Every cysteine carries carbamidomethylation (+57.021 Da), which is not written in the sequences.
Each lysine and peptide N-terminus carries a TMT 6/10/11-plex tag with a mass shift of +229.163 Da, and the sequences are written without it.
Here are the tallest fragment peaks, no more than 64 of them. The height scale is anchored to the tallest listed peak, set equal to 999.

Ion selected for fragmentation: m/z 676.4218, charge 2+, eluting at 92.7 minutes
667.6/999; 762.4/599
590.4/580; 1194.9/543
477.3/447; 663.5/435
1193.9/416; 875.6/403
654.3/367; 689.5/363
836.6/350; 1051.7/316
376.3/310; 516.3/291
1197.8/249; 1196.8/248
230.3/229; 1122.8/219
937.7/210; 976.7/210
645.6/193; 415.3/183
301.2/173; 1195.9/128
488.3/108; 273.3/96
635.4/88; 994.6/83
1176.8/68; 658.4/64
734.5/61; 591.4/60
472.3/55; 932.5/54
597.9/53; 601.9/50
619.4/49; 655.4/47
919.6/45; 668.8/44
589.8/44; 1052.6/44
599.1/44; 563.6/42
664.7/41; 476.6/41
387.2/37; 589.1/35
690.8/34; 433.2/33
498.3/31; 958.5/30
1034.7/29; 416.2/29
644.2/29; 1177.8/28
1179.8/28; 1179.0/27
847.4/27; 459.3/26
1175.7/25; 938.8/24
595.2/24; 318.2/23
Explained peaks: precursor-H2O++ (667.6) | b5 (762.4) | y3 (590.4) | y2 (477.3) | b4 (663.5) | b6 (875.6) | y4 (689.5) | y5 (836.6) | y7 (1051.7) | y1 (376.3) | b3 (516.3) | y6 (937.7) | b7 (976.7) | b2 (415.3) | b1 (301.2) | a3 (488.3) | a1 (273.3) | a4 (635.4) | a5 (734.5) | y3 isotope (591.4) | y6-H2O (919.6) | y7 isotope (1052.6) | a2 (387.2) | b3-H2O (498.3) | b7-H2O (958.5) | y7-NH3 (1034.7) | b2 isotope (416.2) | y2-H2O (459.3) | y6 isotope (938.8)
Proposed peptides:
  ANTFVLTK: 0.99
Modifications: only the fixed ones | Chemical formula: C57[13C]8H108N12[15N]2O16 | Monoisotopic mass: 1350.8277 Da | Share of listed intensity explained: 64% | Bonds covered: 7 of 7 | Protein match: DOCK family protein (PAPYR_8545, A0ABQ8UEL1) | Location: 19-26

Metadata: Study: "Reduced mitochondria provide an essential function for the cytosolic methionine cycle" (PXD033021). The sample is from Paratrimastix pyriformis. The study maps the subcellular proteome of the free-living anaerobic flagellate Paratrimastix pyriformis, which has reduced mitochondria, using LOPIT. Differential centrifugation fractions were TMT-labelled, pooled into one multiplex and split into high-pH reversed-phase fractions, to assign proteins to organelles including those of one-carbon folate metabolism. Experimental condition: material: cells; tmt channels: differential centrifugation subcellular fractions (LOPIT). Proteolytic enzyme: trypsin. Data were collected with CID fragmentation on Orbitrap Fusion. MS2 resolution: low (0.5 m/z tolerance).